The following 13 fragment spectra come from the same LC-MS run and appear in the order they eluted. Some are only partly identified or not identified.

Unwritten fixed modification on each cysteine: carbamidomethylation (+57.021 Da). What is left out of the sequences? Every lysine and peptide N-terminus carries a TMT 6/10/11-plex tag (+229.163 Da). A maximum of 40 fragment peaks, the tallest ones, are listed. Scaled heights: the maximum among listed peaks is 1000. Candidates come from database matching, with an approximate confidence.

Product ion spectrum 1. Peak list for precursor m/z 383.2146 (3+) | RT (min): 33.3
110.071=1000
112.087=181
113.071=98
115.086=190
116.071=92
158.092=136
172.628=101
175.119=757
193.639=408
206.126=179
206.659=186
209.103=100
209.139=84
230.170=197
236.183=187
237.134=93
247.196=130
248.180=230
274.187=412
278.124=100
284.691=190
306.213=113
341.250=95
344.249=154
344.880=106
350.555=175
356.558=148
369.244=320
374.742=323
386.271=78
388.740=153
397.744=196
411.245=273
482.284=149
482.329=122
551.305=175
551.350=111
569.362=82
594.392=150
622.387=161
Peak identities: y1 at 175.119 | y2 at 274.187 | y3 at 411.245 | y3^2 at 206.126 | y4 at 482.284 | b1 at 386.271 | b1^2 at 193.639 | y1-17 at 158.092 | y5-98 at 551.305 | b2-17 at 482.329 | b3-98^2 at 284.691 | b5-98^2 at 388.740 | prec-98^3 at 350.555 | int. AH at 209.103 | int. HV-28 at 209.139 | int. HV at 237.134 | immonium H at 110.071 | immonium R-17 at 112.087 | tag ion at 230.170
Possible peptides:
#1 RLS(+79.97)AHVR - 0.99

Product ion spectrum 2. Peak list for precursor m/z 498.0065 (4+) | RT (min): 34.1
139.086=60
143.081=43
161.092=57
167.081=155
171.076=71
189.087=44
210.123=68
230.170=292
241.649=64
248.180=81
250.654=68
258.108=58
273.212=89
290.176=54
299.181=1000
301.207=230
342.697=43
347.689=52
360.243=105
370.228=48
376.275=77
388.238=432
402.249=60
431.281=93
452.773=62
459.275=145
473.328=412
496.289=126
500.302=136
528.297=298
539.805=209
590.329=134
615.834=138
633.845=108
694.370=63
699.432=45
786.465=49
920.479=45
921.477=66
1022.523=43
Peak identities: y1 at 376.275 | y2 at 473.328 | y5^2 at 402.249 | y6^2 at 452.773 | y7^2 at 496.289 | y8^2 at 539.805 | y9^2 at 590.329 | y10^2 at 633.845 | b1 at 301.207 | b2 at 388.238 | b3 at 459.275 | y4-17 at 699.432 | y5-17 at 786.465 | b2-18 at 370.228 | b4-98 at 528.297 | a1 at 273.212 | a2 at 360.243 | a3 at 431.281 | int. ST-28 at 161.092 | int. ST-18 at 171.076 | int. ST at 189.087 | tag ion at 230.170
Possible peptides:
#1 ASAS(+79.97)PSTSSTSSRPK - 0.98

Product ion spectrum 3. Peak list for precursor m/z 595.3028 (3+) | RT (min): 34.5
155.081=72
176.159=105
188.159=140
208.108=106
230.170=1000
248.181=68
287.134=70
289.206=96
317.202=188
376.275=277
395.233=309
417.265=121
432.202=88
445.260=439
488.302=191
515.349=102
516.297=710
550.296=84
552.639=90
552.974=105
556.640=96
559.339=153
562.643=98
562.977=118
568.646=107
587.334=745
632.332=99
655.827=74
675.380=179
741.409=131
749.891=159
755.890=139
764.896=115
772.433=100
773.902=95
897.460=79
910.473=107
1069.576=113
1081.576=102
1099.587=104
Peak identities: y1 at 376.275 | b1 at 317.202 | b2 at 445.260 | b5 at 772.433 | b9-98^2 at 655.827 | a1 at 289.206 | a2 at 417.265 | prec-98^3 at 562.643 | tag ion at 230.170 | prec-98^3 13C at 562.977
Possible peptides:
#1 SQNGRLY(+79.97)S(+79.97)IK - 0.90

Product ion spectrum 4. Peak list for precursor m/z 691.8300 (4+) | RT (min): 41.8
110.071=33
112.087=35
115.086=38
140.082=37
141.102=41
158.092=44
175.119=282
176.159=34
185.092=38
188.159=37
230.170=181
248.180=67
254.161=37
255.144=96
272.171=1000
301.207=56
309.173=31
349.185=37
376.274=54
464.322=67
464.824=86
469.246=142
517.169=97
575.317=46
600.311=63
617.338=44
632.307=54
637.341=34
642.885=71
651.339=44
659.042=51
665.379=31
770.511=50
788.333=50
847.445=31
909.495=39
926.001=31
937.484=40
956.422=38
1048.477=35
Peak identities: y1 at 175.119 | y2 at 272.171 | y7 at 788.333 | y9 at 956.422 | b1 at 301.207 | b3 at 617.338 | b3^2 at 309.173 | y1-17 at 158.092 | y2-18 at 254.161 | y2-17 at 255.144 | b3-17 at 600.311 | b4-17^2 at 349.185 | b7-98 at 937.484 | b7-98^2 at 469.246 | int. PS at 185.092 | int. PSGCD at 517.169 | immonium R-17 at 112.087 | tag ion at 230.170
Possible peptides:
#1 ACRPPGS(+79.97)PGRAPPPTPAPSGCDPR - 0.85
#2 ACRPPGSPGRAPPPT(+79.97)PAPSGCDPR - 0.05

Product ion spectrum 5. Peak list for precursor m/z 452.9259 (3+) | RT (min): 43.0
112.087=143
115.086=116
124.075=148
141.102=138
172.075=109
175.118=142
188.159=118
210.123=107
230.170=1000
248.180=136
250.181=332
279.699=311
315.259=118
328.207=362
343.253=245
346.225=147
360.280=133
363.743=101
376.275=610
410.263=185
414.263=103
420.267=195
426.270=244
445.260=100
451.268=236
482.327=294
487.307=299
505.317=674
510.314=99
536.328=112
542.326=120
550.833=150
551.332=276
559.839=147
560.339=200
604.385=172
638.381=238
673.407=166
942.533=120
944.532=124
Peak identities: y1 at 376.275 | y2 at 505.317 | y3 at 604.385 | b1 at 343.253 | b2^2 at 250.181 | y2-18 at 487.307 | y4-98 at 673.407 | b2-17 at 482.327 | b4-98^2 at 328.207 | a1 at 315.259 | prec-98^3 at 420.267 | immonium R-17 at 112.087 | tag ion at 230.170
Possible peptides:
#1 IRSS(+79.97)VEK - 0.85
#2 IRS(+79.97)SVEK - 0.15

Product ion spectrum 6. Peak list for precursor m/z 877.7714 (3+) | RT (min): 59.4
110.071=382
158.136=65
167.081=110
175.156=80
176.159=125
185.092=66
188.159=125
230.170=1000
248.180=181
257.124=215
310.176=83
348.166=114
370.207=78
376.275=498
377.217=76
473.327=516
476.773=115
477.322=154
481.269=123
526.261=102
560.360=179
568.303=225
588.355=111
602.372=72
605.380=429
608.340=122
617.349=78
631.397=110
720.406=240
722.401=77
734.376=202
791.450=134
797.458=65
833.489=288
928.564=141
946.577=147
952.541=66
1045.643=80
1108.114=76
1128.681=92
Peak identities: y1 at 376.275 | y2 at 473.327 | y3 at 560.360 | y4 at 631.397 | y7 at 928.564 | b2 at 481.269 | b3 at 568.303 | b5-98 at 734.376 | immonium H at 110.071 | tag ion at 230.170
Possible peptides:
#1 NHSPS(+79.97)PPVT(+79.97)PTGAAPSLASPK - 0.70
#2 NHSPS(+79.97)PPVTPT(+79.97)GAAPSLASPK - 0.10
#3 something else - 0.20

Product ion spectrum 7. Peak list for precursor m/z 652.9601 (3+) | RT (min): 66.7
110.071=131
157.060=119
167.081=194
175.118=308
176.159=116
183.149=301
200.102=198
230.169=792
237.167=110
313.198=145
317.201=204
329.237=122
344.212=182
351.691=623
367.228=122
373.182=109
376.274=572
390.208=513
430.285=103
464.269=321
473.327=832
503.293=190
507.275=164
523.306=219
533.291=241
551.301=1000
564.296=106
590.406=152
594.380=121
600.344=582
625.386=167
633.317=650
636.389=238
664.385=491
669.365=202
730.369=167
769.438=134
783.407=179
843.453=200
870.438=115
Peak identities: y1 at 175.118 | y3 at 390.208 | y4 at 503.293 | y5 at 600.344 | b1 at 317.201 | b2 at 464.269 | b3 at 551.301 | b4 at 664.385 | y3-17 at 373.182 | y6-98 at 669.365 | y7-98 at 783.407 | y8-98 at 870.438 | b3-18 at 533.291 | a3 at 523.306 | a4 at 636.389 | tag ion at 230.169
Possible peptides:
#1 SFSLAS(+79.97)SSNS(+79.97)PISQR - 0.60
#2 SFSLASS(+79.97)SNS(+79.97)PISQR - 0.35

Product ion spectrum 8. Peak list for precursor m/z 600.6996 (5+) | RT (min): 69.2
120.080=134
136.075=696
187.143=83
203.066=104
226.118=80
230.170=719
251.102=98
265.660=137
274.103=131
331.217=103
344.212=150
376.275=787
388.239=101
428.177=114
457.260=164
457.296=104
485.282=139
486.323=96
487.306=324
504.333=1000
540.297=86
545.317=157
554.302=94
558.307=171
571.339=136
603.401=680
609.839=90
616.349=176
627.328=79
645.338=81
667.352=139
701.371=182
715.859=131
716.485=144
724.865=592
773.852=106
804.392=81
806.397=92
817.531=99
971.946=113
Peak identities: y1 at 376.275 | y2 at 504.333 | y3 at 603.401 | y4 at 716.485 | y5 at 817.531 | b1 at 331.217 | b2 at 388.239 | b10^2 at 773.852 | y2-18 at 486.323 | y2-17 at 487.306 | b3-98 at 457.260 | b4-98 at 558.307 | b5-98 at 645.338 | b7-98^2 at 545.317 | b8-98^2 at 609.839 | b9-98^2 at 667.352 | b10-98^2 at 724.865 | b11-98^2 at 806.397 | b14-98^2 at 971.946 | int. SD at 203.066 | int. SDA at 274.103 | immonium Y at 136.075 | tag ion at 230.170
Possible peptides:
#1 TGS(+79.97)TSSKEDDYESDAATIVQK - 0.80
#2 TGST(+79.97)SSKEDDYESDAATIVQK - 0.10

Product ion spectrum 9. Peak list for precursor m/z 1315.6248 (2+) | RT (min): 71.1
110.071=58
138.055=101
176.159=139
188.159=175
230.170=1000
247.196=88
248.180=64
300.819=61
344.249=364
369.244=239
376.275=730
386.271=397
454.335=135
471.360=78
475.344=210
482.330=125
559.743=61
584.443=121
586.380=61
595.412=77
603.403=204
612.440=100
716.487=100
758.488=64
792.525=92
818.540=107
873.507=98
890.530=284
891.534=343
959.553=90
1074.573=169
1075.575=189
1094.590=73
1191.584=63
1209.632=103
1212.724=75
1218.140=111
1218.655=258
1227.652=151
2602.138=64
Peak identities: y1 at 376.275 | y2 at 475.344 | y3 at 603.403 | y4 at 716.487 | b1 at 386.271 | b3 at 612.440 | b5 at 890.530 | y3-17 at 586.380 | b2-17 at 482.330 | b3-17 at 595.412 | b5-17 at 873.507 | b6-98 at 959.553 | b7-98 at 1074.573 | a2 at 471.360 | a3 at 584.443 | tag ion at 230.170 | b7-98 13C at 1075.575
Possible peptides:
#1 RIIYDS(+79.97)DS(+79.97)ESEETLQVK - 0.30
#2 RIIYDS(+79.97)DSES(+79.97)EETLQVK - 0.20
#3 RIIYDSDS(+79.97)ES(+79.97)EETLQVK - 0.15
#4 RIIYDS(+79.97)DSESEET(+79.97)LQVK - 0.15
#5 something else - 0.20

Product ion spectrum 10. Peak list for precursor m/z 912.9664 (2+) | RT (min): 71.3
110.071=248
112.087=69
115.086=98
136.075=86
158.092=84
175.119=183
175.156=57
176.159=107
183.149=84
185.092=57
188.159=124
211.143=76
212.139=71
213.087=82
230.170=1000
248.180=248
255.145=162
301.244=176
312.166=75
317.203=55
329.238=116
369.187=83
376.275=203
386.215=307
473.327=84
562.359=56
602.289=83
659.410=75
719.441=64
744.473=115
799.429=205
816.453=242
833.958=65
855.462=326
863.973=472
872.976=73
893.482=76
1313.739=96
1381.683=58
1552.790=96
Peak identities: y1 at 175.119 | y4 at 386.215 | y6 at 602.289 | b1 at 329.238 | y1-17 at 158.092 | y2-17 at 255.145 | y3-17 at 312.166 | y4-17 at 369.187 | y9-18 at 893.482 | b5-98 at 816.453 | a1 at 301.244 | prec-98^2 at 863.973 | immonium R-17 at 112.087 | tag ion at 230.170
Possible peptides:
#1 VS(+79.97)FRDPLVSEGGPR - 0.80
#2 VSFRDPLVS(+79.97)EGGPR - 0.05

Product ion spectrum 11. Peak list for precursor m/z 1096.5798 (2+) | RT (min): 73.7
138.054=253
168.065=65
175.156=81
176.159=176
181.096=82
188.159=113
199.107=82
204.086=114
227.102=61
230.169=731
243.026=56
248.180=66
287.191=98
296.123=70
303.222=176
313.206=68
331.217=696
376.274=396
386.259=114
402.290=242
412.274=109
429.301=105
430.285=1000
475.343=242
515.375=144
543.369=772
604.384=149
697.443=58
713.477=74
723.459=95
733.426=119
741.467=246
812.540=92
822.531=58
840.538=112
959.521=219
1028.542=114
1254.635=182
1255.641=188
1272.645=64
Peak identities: y1 at 376.274 | y2 at 475.343 | y3 at 604.384 | y4 at 733.426 | y6 at 959.521 | b1 at 331.217 | b2 at 430.285 | b3 at 543.369 | b5 at 741.467 | b6 at 840.538 | y7-98 at 1028.542 | y9-98 at 1254.635 | b2-18 at 412.274 | b5-18 at 723.459 | b6-18 at 822.531 | a1 at 303.222 | a2 at 402.290 | a3 at 515.375 | a5 at 713.477 | a6 at 812.540 | int. PT-18 at 181.096 | int. PT at 199.107 | int. PE at 227.102 | tag ion at 230.169 | y9-98 13C at 1255.641
Possible peptides:
#1 TVLPTVPES(+79.97)PEEEVK - 0.99

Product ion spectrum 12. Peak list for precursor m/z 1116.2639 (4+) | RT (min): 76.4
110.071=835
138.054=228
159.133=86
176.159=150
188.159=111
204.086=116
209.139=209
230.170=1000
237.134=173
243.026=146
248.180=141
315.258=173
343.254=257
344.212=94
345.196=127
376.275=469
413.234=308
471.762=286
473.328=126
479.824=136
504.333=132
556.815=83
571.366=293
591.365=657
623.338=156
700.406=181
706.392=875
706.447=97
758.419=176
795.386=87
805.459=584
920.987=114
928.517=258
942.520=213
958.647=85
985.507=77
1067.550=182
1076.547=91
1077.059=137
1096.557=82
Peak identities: y1 at 376.275 | y2 at 504.333 | y3 at 591.365 | y4 at 706.392 | y5 at 805.459 | y6 at 942.520 | y6^2 at 471.762 | y8^2 at 556.815 | b1 at 343.254 | b3 at 571.366 | b4 at 700.406 | b6 at 928.517 | b9^2 at 758.419 | b12^2 at 920.987 | b13^2 at 985.507 | a1 at 315.258 | int. HV-28 at 209.139 | int. HV at 237.134 | immonium H at 110.071 | tag ion at 230.170
Possible peptides:
#1 ILDELDKDDSTHES(+79.97)LSQES(+79.97)ESEEDGIHVDSQK - 0.15
#2 ILDELDKDDSTHES(+79.97)LSQESES(+79.97)EEDGIHVDSQK - 0.15
#3 ILDELDKDDSTHES(+79.97)LS(+79.97)QESESEEDGIHVDSQK - 0.15
#4 ILDELDKDDSTHESLS(+79.97)QES(+79.97)ESEEDGIHVDSQK - 0.15
#5 something else - 0.40

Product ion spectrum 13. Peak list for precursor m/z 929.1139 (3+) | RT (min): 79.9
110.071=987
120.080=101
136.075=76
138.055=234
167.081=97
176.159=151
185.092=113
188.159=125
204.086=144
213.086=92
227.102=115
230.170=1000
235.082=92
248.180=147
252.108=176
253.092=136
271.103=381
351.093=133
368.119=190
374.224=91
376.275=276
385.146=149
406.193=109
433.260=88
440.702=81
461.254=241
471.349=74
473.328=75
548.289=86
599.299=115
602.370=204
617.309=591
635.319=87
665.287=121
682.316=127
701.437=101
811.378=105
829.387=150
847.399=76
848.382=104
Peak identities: y2 at 271.103 | y3 at 385.146 | y6 at 682.316 | y7 at 829.387 | b2 at 374.224 | b3 at 461.254 | b4 at 548.289 | b5 at 635.319 | b7 at 847.399 | y2-18 at 253.092 | y3-17 at 368.119 | y6-17 at 665.287 | y7-18 at 811.378 | y7-18^2 at 406.193 | b5-18 at 617.309 | a3 at 433.260 | int. SP-18 at 167.081 | int. SP at 185.092 | int. PD at 213.086 | int. NH at 252.108 | int. LK at 471.349 | int. TELK at 701.437 | immonium H at 110.071 | immonium F at 120.080 | tag ion at 230.170
Possible peptides:
#1 SGSSSPDS(+79.97)EITELKFPSINHD - 0.60
#2 SGSSSPDSEIT(+79.97)ELKFPSINHD - 0.25
#3 something else - 0.15

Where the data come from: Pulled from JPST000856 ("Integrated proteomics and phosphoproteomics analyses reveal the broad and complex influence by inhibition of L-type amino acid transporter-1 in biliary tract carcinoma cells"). The origin of the sample is Homo sapiens. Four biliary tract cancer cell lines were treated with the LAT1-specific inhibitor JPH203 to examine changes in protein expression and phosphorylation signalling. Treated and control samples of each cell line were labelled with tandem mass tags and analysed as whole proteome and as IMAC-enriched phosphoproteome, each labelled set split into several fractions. The sample: strain: KKU-100; material: biliary tract cancer cells; extract: IMAC phosphopeptide enrichment. The peptides come from proteins digested with trypsin. The mass spectrometer used for acquisition was Q Exactive.